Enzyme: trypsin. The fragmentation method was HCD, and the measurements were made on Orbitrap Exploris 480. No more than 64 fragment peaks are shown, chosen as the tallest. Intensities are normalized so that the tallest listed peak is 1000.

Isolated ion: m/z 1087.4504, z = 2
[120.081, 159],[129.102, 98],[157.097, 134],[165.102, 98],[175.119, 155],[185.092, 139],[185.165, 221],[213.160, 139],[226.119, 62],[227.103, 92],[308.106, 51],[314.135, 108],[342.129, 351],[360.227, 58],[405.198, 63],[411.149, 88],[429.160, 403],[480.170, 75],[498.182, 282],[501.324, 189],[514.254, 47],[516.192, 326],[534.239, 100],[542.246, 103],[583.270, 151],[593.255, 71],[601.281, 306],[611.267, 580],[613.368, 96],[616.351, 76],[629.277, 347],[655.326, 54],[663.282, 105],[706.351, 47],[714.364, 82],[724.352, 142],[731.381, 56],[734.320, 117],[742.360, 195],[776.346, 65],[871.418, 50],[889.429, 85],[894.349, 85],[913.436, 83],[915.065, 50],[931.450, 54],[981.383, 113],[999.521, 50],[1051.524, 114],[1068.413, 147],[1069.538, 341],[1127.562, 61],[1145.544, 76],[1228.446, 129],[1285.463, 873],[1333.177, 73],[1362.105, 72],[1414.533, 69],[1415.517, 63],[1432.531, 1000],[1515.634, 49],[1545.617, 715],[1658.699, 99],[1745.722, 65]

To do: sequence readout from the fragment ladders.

The neutral mass is 2172.886 Da for the 2+ precursor at m/z 1087.4504.

Stepping through the y ions from the C-terminus, beginning from water plus a proton (19.018):
y? 405.198: +386.180 = an open gap
y? 534.239: +129.041 = E
y? 663.282: +129.043 = E
y? 734.320: +71.038 = A
y? 894.349: +160.029 = C(+57.02)
y? 981.383: +87.034 = S
y? 1068.413: +87.030 = S
y? 1228.446: +160.033 = C(+57.02)
y? 1285.463: +57.017 = G
y? 1432.531: +147.068 = F
y? 1545.617: +113.086 = L/I
y? 1658.699: +113.082 = L/I
y? 1745.722: +87.023 = S
Delta (MH+ - last y): 428.17 = an open gap

b ions, from the N-terminus, starting at a proton (1.007):
b2 185.092: +184.085 = a gap consistent with P + S
b3 314.135: +129.043 = E
b4 429.160: +115.025 = D
b5 516.192: +87.032 = S
b6 629.277: +113.085 = L/I
b7 742.360: +113.083 = L/I
b8 889.429: +147.069 = F

So far the sequence reads (184.085 Da)EDSLLFGC[+57.0215]SSC[+57.0215]AEE(386.180 Da), with masses in place of the unread parts. Any L could be I.

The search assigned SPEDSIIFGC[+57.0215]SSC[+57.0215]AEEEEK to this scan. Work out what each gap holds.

- SP: calculated 184.085, observed 184.085
- EEK: calculated 386.180, observed 386.180
The peptide's calculated mass is 2172.883 Da.

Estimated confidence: 99%
Fragment annotation:
immonium F	120.081
y1-H2O	129.102
a2	157.097
b2	185.092
internal PE	227.103
b3	314.135
internal PED	342.129
y3	405.198
b4-H2O	411.149
b4	429.160
b5-H2O	498.182
b5	516.192
y4	534.239
internal PEDSI	542.246
a6	601.281
b6-H2O	611.267
b6	629.277
internal PEDSII	655.326
y5	663.282
a7	714.364
b7-H2O	724.352
y6	734.320
b7	742.360
b8-H2O	871.418
b8	889.429
y7	894.349
y8	981.383
y9	1068.413
y10	1228.446
y11	1285.463
y12-H2O	1414.533
y12-NH3	1415.517
y12	1432.531
y13	1545.617
y14	1658.699
y15	1745.722